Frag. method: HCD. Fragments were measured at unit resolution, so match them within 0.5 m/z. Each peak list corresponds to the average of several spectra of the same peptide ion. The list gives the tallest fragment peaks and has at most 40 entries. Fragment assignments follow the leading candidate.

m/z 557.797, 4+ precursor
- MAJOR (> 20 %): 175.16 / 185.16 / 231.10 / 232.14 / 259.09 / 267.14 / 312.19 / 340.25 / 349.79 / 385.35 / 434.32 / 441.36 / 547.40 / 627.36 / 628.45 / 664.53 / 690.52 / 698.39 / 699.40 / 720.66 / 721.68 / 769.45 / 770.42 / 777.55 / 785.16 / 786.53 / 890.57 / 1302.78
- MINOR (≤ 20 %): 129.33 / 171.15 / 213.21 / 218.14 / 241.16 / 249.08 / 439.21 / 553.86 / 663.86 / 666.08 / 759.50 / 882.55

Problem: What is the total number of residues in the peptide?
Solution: Length: 21 residues.

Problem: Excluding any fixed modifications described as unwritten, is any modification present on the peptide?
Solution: No, there is none to report.

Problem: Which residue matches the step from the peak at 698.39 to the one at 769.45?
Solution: Between the peaks lies a gap of 71.06, matching alanine (A), for which the residue mass is 71.04.

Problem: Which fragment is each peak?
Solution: 175.16: y1 +R | 312.19: y2 +H | 441.36: y3 +E | 627.36: y5 +GE | 698.39: y6 +A | 349.79: y6 2+ | 769.45: y7 +A | 385.35: y7 2+ | 882.55: y8 +I | 786.53: y15 2+ | 259.09: b2 +EE | 777.55: y15-H2O 2+ | 241.16: b2-H2O | 340.25: b3-H2O | 439.21: b4-H2O | 721.68: b14-H2O 2+ | 231.10: a2 | 628.45: y5 13C | 699.40: y6 13C | 770.42: y7 13C

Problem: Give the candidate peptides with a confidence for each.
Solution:
* EEVVLSPAHALSLIAAGEEHR, 99%

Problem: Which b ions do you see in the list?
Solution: b2.

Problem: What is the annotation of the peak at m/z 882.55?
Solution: m/z 882.55 is labelled y8, which refers to the last 8 residues (IAAGEEHR), charge 1+.

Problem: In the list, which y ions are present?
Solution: y1, y2, y3, y5, y6, y7, y8 and y15.